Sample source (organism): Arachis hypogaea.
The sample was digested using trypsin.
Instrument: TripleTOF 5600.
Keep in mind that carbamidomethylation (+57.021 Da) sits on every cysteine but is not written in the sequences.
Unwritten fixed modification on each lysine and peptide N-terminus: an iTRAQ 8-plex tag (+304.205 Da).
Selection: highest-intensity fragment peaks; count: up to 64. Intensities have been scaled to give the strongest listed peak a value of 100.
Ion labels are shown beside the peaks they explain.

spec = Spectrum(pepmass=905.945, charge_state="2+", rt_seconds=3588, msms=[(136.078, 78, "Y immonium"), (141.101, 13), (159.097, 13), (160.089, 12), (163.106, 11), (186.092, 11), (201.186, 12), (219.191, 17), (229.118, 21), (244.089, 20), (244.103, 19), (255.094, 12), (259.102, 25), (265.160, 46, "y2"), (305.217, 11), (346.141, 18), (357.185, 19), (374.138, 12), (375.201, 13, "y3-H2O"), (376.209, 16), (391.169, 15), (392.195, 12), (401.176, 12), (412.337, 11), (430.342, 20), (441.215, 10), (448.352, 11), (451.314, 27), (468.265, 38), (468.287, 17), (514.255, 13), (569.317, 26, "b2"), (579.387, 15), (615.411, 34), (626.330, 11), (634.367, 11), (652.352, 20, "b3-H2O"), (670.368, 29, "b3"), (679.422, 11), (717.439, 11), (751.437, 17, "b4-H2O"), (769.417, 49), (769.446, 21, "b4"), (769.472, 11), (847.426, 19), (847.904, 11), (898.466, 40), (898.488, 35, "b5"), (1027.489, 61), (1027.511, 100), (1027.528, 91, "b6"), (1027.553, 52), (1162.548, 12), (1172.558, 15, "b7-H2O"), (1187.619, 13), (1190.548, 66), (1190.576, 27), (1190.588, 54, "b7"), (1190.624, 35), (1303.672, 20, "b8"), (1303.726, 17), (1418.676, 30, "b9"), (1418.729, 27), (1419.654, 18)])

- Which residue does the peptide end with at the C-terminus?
  V, that is, valine.

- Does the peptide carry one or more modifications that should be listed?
  Nope.

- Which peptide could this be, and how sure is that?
  YTTVEEYLDQFV (prob. 99%)